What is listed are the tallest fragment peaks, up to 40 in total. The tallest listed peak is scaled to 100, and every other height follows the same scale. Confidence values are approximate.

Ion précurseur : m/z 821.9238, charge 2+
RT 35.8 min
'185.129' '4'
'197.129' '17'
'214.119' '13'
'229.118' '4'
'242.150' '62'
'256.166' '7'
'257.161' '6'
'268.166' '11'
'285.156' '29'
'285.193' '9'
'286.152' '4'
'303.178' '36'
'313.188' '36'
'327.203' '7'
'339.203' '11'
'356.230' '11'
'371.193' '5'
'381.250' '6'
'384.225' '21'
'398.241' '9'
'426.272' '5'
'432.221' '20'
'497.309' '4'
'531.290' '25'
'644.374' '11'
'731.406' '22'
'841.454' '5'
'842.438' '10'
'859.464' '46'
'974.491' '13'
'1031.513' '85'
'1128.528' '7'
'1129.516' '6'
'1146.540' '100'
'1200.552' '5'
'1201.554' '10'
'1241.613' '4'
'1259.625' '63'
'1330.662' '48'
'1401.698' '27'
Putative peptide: AAVAALDGDQSIVEQR (99%)
Modified residues: none
Calculated monoisotopic mass: 1641.8322 Da
Matched intensity: 84%
Backbone bonds with an ion: 12 of 15
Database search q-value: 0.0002
Source protein: Aspartate/prephenate aminotransferase (CT0966, Q8KDS8)
Observed mass: 1641.833 Da
Labelled peaks:
  1146.540 y(10)
  1031.513 y(9)
  1259.625 y(11)
  242.150 b(3)
  1330.662 y(12)
  859.464 y(7)
  303.178 y(2)
  313.188 b(4)
  1401.698 y(13)
  531.290 y(4)
  731.406 y(6)
  384.225 b(5)
  432.221 y(3)
  974.491 y(8)
  356.230 a(5)
  644.374 y(5)
  842.438 y(7)-NH3
  285.193 a(4)
  1128.528 y(10)-H2O
  256.166 int AAL
  1129.516 y(10)-NH3
  371.193 int AALD
  841.454 y(7)-H2O
  286.152 y(2)-NH3
  1241.613 y(11)-H2O
  229.118 int LD
  185.129 int AL
  497.309 b(6)

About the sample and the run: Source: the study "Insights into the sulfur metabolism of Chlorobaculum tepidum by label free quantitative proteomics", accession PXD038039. Sampled organism(s): Chlorobaculum tepidum TLS. Experimental condition: material: extracellular sulfur globules; time: 40 hours post incubation. Digestion of the proteins employed trypsin. The experiment used HCD for fragmentation.